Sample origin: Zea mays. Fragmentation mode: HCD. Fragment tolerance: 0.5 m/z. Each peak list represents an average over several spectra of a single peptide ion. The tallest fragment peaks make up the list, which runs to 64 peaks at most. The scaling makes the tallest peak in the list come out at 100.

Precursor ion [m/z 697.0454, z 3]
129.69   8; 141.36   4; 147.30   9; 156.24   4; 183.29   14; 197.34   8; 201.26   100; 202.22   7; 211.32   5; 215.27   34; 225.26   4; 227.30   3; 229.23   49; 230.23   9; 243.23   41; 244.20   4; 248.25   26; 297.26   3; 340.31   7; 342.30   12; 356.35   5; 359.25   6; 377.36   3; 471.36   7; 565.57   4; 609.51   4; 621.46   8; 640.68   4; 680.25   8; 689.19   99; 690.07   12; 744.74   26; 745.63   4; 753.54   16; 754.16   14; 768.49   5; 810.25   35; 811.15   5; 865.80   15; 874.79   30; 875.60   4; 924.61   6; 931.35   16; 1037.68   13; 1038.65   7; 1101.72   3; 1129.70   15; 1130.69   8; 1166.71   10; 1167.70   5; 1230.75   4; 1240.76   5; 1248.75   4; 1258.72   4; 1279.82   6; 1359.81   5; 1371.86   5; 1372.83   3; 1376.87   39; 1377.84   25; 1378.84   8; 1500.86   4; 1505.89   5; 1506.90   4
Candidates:
1) DLLEIEPLELRFPFETK: high, 99%
Elemental formula: C98H153N21O29 | Monoisotopic mass: 2088.1143 Da | Intensity explained: 69% | Bonds covered: 14 of 16
Labelled peaks: y1+ at 147.30, a2+ at 201.26, b2+ at 229.23, y2+ at 248.25, b3+ at 342.30, y3-H2O+ at 359.25, y3+ at 377.36, b4+ at 471.36, y5+ at 621.46, y10++ at 640.68, y11-H2O++ at 680.25, y11++ at 689.19, y12-H2O++ at 744.74, y12++ at 753.54, y6+ at 768.49, y13++ at 810.25, y14-H2O++ at 865.80, y14++ at 874.79, y7+ at 924.61, y15++ at 931.35, y8+ at 1037.68, y8+ isotope at 1038.65, y9+ at 1166.71, y9+ isotope at 1167.70, y10+ at 1279.82, y11-NH3+ at 1359.81, y11+ at 1376.87, y11+ isotope at 1377.84, y12+ at 1505.89, y12+ isotope at 1506.90